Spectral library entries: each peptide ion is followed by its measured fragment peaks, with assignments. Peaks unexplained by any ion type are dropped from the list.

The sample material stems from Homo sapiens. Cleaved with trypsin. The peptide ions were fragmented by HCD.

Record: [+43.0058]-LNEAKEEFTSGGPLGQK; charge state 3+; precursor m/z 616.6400
peak 129.103 I=1000 [a(1)]
peak 130.086 I=181 [y(1)-NH3]
peak 147.113 I=322 [y(1)]
peak 157.097 I=165 [b(1)]
peak 258.145 I=65 [y(2)-NH3]
peak 275.171 I=45 [y(2)]
peak 332.193 I=177 [y(3)]
peak 400.185 I=70 [b(3)]
peak 542.331 I=66 [y(5)]
peak 599.352 I=159 [y(6)]
peak 656.373 I=241 [y(7)]
peak 743.411 I=278 [y(8)]
peak 844.447 I=59 [y(9)]
peak 857.397 I=40 [b(7)]
Conf.: 99%

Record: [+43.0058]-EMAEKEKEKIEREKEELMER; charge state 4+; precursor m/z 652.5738
peak 201.086 I=91 [internal AE]
peak 203.085 I=90 [internal MA]
peak 217.136 I=143 [internal LM-CO]
peak 233.095 I=180 [internal ME-CO]
peak 245.132 I=114 [internal LM]
peak 261.090 I=107 [internal ME]
peak 304.097 I=155 [b(2)]
peak 435.202 I=208 [y(3)]
peak 530.617 I=101 [y(12)+++]
peak 548.286 I=197 [y(4)]
peak 576.804 I=126 [y(18)++++]
peak 577.052 I=111 [y(18)++++ M+1]
peak 609.561 I=114 [y(19)++++]
peak 609.811 I=197 [y(19)++++ M+1]
peak 610.307 I=227 [y(9)++]
peak 616.327 I=103 [y(14)+++]
peak 644.319 I=115 [b(15)+++]
peak 648.320 I=234 [parent-NH3++++]
peak 648.568 I=440 [parent-NH3++++ M+1]
peak 648.819 I=315 [parent-NH3++++ M+2]
peak 659.337 I=105 [y(15)+++]
peak 674.827 I=223 [y(10)++]
peak 677.327 I=182 [y(5)]
peak 702.041 I=442 [y(16)+++]
peak 731.371 I=575 [y(11)++]
peak 745.055 I=233 [y(17)+++]
peak 768.734 I=1000 [y(18)+++]
peak 795.419 I=388 [y(12)++]
peak 806.371 I=136 [y(6)]
peak 812.414 I=629 [y(19)+++]
peak 859.940 I=372 [y(13)++]
peak 923.989 I=346 [y(14)++]
peak 980.002 I=106 [y(15)-NH3++]
peak 988.508 I=393 [y(15)++]
peak 1052.562 I=172 [y(16)++]
Conf.: 99%

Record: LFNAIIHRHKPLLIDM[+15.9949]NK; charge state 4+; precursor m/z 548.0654
peak 110.072 I=80 [H immonium]
peak 120.081 I=1000 [F immonium]
peak 129.102 I=291 [y(1)-H2O]
peak 130.086 I=50 [y(1)-NH3]
peak 147.113 I=77 [y(1)]
peak 158.092 I=111 [internal NA-CO]
peak 183.149 I=90 [internal PL-CO]
peak 186.087 I=126 [internal NA]
peak 211.144 I=89 [internal PL]
peak 233.165 I=333 [a(2)]
peak 244.129 I=30 [y(2)-NH3]
peak 261.157 I=91 [b(2)]
peak 262.118 I=128 [internal FN]
peak 266.161 I=44 [internal HK]
peak 299.171 I=97 [internal NAI]
peak 324.227 I=50 [internal PLL]
peak 333.155 I=95 [internal FNA]
peak 344.192 I=54 [y(3)-CH4SO]
peak 391.161 I=33 [y(3)-NH3]
peak 408.190 I=80 [y(3)]
peak 459.220 I=61 [y(4)-CH4SO]
peak 523.216 I=70 [y(4)]
peak 552.340 I=28 [internal PLLID]
peak 559.321 I=143 [b(5)]
peak 572.303 I=54 [y(5)-CH4SO]
peak 636.300 I=67 [y(5)]
peak 672.404 I=97 [b(6)]
peak 685.386 I=64 [y(6)-CH4SO]
peak 749.386 I=79 [y(6)]
peak 783.965 I=39 [y(13)-CH4SO++]
peak 815.962 I=33 [y(13)++]
peak 816.457 I=38 [y(13)++ M+1]
peak 862.465 I=29 [y(7)]
peak 895.522 I=125 [y(8)-CH4SO]
peak 959.520 I=91 [y(8)]
Conf.: 99%